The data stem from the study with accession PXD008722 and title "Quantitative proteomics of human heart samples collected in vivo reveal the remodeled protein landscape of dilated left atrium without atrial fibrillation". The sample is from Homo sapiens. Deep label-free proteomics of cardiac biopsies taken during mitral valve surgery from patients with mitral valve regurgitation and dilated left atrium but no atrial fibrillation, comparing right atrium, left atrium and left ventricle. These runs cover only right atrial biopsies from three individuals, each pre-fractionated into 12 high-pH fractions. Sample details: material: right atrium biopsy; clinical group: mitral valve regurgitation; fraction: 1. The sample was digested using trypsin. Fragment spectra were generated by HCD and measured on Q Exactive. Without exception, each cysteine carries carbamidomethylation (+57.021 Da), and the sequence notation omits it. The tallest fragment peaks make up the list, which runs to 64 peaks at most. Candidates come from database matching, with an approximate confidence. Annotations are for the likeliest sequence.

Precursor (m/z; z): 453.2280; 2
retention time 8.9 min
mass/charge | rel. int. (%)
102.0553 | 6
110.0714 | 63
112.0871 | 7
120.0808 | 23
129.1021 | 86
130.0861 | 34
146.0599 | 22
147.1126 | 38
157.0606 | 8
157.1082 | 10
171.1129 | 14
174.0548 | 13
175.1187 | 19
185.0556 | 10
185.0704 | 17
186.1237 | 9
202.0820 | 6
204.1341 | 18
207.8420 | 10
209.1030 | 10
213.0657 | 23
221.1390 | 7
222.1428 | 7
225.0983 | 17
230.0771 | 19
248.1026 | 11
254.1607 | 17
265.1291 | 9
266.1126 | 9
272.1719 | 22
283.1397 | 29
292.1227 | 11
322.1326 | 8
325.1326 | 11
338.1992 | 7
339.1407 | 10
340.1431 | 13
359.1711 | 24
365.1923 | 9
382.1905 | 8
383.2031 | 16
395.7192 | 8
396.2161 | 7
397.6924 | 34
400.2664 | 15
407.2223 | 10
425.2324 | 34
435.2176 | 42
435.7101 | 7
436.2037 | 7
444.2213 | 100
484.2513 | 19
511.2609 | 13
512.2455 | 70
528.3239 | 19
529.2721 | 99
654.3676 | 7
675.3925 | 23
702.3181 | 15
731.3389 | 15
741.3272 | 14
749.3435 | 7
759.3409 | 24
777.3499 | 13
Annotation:
mz,ion
102.0553,imm. E
112.0871,imm. R-NH3
129.1021,y1-H2O
130.0861,y1-NH3
147.1126,y1
186.1237,y2-H2O
204.1341,y2
254.1607,b2
365.1923,b3-H2O
383.2031,b3
444.2213,p-H2O++
484.2513,a4
512.2455,b4
702.3181,b5
731.3389,y6-H2O
741.3272,b6-H2O
749.3435,y6
759.3409,b6
Interpretation: RPEEW(kyn)GK 0.90
Mods: oxidation to kynurenine on W5
Precursor error: +1.3 ppm
Protein's organism: Homo sapiens
Precursor neutral mass: 904.441 Da